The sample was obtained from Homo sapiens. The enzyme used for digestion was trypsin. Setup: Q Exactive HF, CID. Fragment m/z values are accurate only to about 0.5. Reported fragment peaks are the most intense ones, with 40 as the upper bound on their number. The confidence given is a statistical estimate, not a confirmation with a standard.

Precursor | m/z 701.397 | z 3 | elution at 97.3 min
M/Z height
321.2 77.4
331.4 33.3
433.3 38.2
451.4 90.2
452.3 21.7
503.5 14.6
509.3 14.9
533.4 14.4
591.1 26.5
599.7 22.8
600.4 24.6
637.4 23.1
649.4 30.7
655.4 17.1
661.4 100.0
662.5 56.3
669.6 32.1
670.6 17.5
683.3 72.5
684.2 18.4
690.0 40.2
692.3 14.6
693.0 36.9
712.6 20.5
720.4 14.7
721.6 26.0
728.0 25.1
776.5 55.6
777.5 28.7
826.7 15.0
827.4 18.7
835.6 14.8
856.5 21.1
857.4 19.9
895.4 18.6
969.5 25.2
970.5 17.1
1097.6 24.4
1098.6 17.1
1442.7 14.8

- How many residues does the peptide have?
  It has 12 residues.

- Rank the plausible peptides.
  #1 [TMTpro]-QPYYLQTQDPIK[TMTpro] - secure

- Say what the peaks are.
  [(661.4, "y(3)"), (451.4, "y(1)"), (662.5, "y(3) iso1"), (776.5, "y(4)"), (433.3, "b(1) or y(1)-H2O"), (331.4, "y(3)²⁺"), (777.5, "y(4) iso1"), (591.1, "b(7)-H2O²⁺"), (721.6, "b(9)²⁺"), (969.5, "b(5)"), (1097.6, "b(6)"), (599.7, "b(7)²⁺"), (452.3, "y(1) iso1"), (856.5, "b(4)"), (712.6, "b(9)-H2O²⁺"), (970.5, "b(5) iso1"), (1098.6, "b(6) iso1"), (826.7, "b(11)²⁺ or y(11)-H2O²⁺"), (835.6, "y(11)²⁺"), (503.5, "y(6)²⁺")]

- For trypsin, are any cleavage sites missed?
  No.

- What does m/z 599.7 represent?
  The peak at m/z 599.7 is assigned to b(7)²⁺, which represents the first 7 residues (QPYYLQT), charge 2+.

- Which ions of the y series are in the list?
  y1, y3, y4, y6 and y11.